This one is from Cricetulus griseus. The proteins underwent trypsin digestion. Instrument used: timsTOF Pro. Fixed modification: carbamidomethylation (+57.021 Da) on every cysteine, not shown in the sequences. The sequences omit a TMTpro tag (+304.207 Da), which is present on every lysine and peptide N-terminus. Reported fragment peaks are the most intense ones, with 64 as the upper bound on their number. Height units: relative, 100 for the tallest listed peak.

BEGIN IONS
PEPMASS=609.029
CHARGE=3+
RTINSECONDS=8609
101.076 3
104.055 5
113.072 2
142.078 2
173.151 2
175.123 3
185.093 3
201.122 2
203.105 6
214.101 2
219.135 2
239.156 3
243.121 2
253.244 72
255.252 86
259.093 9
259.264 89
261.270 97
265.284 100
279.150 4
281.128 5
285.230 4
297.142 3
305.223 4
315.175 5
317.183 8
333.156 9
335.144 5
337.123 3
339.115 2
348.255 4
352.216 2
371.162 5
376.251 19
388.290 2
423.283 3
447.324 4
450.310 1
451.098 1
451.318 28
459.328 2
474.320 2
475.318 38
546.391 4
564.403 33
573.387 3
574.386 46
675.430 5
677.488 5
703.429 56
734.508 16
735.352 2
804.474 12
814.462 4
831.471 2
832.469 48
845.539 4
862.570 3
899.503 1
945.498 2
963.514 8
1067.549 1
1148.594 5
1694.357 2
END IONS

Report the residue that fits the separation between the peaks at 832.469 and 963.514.
The spacing of 131.045 matches methionine (M), whose residue mass is 131.040.

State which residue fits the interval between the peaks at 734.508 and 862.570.
The spacing of 128.062 matches glutamine (Q), whose residue mass is 128.059.

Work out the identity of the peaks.
ion	m/z
imm(M)	104.055
a1+	348.255
b1+	376.251
a2+	447.324
y1+	451.318
b2+	475.318
a3+	546.391
y2+	564.403
b3+	574.386
a4+	675.430
y3+	677.488
b4+	703.429
y4+	734.508
a5+	804.474
b5-H2O+	814.462
b5+	832.469
y5-NH3+	845.539
y5+	862.570
b6-H2O+	945.498
b6+	963.514
b8+	1148.594

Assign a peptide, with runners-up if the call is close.
AVVEEMQGLLK [very high, 99%]

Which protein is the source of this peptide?
Transducin beta-like protein 2 (Tbl2, A0A3L7HMJ0), residues 403 to 413; the same sequence is also encoded elsewhere (other genes: 1).

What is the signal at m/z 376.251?
It is b1+ at m/z 376.251: the first residue (A), charge 1+.

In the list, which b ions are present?
b1, b2, b3, b4, b5, b6 and b8.